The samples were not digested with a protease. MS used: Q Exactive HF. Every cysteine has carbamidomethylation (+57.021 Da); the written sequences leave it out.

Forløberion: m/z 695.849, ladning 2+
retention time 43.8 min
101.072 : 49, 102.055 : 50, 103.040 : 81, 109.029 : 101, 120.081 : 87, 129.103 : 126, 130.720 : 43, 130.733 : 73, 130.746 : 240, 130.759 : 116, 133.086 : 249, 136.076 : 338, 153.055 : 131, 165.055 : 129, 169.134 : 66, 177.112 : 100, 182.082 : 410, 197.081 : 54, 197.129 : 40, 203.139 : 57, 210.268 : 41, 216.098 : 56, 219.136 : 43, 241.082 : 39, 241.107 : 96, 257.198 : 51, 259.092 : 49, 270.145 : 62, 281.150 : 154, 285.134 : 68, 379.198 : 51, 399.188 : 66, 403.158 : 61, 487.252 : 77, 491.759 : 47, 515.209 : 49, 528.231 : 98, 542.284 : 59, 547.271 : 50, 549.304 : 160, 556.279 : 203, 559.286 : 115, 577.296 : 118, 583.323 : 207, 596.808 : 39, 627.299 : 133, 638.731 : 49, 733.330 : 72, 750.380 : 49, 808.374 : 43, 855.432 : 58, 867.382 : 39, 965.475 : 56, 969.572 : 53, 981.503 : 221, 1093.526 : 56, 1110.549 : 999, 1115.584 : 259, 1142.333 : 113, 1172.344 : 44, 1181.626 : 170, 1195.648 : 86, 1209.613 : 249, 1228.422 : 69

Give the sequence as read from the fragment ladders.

The precursor sits at m/z 695.849 with charge 2+, so the neutral mass is 1389.683 Da.

Series: y; read from: C-terminus; start: water plus a proton (19.018):
y1 182.082: +163.064 = Y
y2 281.150: +99.068 = V
y ion 808.374: +527.224 = a gap, not read here
Interval from the last y ion to the full peptide (MH+): 582.32 = a gap, not read here

b ladder (N-terminus first), start = proton (1.007):
b2 257.198: +256.191 = perhaps K + K
b4 583.323: +326.125 = perhaps Y + Y
b ion 981.503: +398.180 = a gap, not read here
b ion 1110.549: +129.046 = E
b ion 1209.613: +99.064 = V
Gap between the last b ion and the whole peptide (MH+, less water): 163.07 = Y

Combined: {256.191}{326.125}{398.180}EVY. These steps give only the mass of each gap.

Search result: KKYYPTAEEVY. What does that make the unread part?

- KK: calculated 256.190, observed 256.191
- YY: calculated 326.127, observed 326.125
- PTAE: calculated 398.180, observed 398.180
Total: 1389.682 Da calculated, 1389.683 Da from the precursor.

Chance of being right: 0.99
Labelled peaks: 102.055: immonium E | 136.076: immonium Y | 182.082: y1 | 257.198: b2 | 270.145: PTA internal | 281.150: y2 | 399.188: PTAE internal | 528.231: PTAEE internal | 547.271: b9-NH3²⁺ | 583.323: b4 | 627.299: PTAEEV internal | 808.374: y7 | 981.503: b8 | 1093.526: b9-NH3 | 1110.549: b9 | 1181.626: a10 | 1209.613: b10